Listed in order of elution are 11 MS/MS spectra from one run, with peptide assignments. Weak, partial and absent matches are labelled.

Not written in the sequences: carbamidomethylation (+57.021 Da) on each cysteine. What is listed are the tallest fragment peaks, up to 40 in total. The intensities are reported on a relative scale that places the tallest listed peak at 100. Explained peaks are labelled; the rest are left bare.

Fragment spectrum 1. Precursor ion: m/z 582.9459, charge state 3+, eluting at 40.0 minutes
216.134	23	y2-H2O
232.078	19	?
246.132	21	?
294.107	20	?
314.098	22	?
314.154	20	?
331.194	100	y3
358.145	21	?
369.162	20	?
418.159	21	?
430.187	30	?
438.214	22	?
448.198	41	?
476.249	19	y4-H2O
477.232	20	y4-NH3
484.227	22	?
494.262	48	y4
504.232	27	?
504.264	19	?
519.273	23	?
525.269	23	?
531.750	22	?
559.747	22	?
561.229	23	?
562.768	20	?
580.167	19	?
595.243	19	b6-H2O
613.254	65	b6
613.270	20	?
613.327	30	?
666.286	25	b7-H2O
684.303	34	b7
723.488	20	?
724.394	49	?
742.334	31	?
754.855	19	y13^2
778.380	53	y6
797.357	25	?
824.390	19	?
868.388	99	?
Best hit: THASSEAWVHFYPSK 90%

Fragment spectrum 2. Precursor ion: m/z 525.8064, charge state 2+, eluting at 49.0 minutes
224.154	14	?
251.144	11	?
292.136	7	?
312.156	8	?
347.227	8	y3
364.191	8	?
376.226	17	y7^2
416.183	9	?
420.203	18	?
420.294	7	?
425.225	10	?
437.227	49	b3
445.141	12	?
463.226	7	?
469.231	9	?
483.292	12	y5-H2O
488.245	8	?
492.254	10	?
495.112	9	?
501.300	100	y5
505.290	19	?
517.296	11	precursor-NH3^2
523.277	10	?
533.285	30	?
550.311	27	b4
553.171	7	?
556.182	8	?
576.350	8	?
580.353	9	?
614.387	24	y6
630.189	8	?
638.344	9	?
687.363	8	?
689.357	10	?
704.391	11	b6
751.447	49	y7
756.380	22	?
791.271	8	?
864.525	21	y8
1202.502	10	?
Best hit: WIHLPGSLK 99%

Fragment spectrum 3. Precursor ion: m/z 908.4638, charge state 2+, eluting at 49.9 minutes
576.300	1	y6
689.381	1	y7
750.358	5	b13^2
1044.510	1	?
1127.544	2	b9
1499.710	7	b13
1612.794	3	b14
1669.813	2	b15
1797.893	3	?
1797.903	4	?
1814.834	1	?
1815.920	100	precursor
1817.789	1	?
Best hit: RVEETHFIDLSGDIGK 90%

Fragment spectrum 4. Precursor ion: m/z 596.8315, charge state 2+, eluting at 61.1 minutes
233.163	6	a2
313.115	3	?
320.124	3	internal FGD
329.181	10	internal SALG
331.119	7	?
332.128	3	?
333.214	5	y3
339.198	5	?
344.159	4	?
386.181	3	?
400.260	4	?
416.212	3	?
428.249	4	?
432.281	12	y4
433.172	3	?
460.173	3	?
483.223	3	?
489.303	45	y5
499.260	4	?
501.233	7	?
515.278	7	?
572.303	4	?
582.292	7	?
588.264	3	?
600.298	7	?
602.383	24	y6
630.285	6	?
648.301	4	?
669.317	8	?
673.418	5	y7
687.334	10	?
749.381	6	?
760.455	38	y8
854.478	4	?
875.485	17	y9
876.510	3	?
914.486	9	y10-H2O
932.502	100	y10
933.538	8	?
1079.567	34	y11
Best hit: LFGDSALGVSVK 99%

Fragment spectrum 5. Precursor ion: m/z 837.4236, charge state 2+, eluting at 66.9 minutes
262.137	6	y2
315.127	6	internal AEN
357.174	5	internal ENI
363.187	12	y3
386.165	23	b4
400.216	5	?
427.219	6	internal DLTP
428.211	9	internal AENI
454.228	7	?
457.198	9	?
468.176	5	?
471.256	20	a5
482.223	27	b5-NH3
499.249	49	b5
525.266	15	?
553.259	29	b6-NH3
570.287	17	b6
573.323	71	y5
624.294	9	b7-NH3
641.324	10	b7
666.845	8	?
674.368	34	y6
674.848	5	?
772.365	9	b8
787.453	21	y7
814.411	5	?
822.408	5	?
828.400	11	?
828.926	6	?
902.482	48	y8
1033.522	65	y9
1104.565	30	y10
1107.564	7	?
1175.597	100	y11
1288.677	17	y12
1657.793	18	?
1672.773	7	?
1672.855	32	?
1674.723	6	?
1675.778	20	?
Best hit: AAENIAAMDLTPITDK 99%

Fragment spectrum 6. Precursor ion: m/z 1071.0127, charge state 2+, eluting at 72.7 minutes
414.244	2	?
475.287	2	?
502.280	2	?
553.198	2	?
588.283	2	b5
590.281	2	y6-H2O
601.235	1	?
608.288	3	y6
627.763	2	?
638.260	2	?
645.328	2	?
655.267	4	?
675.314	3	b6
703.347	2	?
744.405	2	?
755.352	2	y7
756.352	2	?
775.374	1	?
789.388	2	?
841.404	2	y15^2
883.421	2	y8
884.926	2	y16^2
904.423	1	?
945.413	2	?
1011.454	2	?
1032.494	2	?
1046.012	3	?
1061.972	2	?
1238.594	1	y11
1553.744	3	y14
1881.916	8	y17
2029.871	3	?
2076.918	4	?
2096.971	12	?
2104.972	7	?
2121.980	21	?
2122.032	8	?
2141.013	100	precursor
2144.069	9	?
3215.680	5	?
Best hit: MQLSQSLDNLQQFADSTSK 90%

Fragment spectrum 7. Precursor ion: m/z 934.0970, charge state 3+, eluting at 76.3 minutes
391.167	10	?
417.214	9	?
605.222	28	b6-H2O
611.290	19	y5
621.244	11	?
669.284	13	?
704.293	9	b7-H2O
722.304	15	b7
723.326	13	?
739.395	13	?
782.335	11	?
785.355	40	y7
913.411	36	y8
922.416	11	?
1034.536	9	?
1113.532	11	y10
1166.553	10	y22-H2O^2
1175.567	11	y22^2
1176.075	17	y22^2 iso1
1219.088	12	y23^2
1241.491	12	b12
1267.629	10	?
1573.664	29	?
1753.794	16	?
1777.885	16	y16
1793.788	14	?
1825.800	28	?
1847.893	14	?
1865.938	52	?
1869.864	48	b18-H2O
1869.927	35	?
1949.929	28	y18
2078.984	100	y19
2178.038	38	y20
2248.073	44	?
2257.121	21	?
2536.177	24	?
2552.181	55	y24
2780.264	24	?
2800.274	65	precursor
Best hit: TM[Oxidation]DSTAVEGDAFVYALSLQSSPDSHR 90%

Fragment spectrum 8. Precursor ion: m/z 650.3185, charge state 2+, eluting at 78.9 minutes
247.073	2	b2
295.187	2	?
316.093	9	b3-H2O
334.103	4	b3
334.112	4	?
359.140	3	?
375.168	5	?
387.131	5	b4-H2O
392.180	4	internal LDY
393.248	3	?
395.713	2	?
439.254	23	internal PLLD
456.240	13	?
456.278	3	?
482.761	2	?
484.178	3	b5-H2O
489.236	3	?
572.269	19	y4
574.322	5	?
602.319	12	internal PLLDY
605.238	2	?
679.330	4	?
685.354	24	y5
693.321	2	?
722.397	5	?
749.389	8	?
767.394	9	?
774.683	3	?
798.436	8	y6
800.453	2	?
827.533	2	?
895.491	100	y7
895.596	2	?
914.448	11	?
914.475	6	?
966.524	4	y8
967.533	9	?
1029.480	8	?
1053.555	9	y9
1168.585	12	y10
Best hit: MDSAPLLDYFK 99%

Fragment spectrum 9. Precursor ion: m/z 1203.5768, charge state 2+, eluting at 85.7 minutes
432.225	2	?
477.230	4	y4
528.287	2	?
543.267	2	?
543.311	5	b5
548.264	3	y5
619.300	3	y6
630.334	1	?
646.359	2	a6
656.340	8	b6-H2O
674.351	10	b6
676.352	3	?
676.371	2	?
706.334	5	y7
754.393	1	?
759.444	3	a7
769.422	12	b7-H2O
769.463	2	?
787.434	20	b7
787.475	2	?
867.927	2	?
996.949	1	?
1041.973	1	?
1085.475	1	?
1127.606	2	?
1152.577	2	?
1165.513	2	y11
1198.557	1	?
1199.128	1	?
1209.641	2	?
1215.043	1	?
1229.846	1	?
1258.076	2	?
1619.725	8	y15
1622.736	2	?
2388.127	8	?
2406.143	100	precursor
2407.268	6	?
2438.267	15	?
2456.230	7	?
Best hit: LTLSQMIPELDAECVSAASDQK 90%

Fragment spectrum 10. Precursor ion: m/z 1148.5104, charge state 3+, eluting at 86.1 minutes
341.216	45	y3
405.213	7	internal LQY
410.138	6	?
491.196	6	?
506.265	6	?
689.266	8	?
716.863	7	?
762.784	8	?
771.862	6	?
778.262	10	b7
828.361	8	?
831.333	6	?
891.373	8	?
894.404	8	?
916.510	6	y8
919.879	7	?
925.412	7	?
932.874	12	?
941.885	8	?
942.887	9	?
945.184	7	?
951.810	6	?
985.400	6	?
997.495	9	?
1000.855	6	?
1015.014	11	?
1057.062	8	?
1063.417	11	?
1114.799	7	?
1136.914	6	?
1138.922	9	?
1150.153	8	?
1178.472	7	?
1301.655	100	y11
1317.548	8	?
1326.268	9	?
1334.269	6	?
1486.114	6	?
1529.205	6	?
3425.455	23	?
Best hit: ETTGCNDDQDLQYLQTMEPQCFDLTVPPK 60%; none of these 40%

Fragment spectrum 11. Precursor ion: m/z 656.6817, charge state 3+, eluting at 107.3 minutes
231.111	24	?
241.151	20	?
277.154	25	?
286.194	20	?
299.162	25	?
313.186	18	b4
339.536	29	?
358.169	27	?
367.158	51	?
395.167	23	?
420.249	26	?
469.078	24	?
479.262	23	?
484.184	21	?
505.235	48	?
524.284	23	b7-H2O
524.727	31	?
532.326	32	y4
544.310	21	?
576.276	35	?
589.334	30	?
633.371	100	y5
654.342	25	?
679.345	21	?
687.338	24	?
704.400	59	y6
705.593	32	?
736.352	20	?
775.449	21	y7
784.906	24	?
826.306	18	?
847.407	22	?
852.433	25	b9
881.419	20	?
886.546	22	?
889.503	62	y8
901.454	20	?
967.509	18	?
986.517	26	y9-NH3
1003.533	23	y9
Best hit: IGAAASAFYINNAATIFPR 90%

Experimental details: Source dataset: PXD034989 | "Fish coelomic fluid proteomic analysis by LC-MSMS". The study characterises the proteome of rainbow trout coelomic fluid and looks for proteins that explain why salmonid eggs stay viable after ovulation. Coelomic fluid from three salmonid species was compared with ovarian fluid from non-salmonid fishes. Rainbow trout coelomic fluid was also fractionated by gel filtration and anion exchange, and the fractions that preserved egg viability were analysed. Enzyme: trypsin. The instrument used was timsTOF Pro.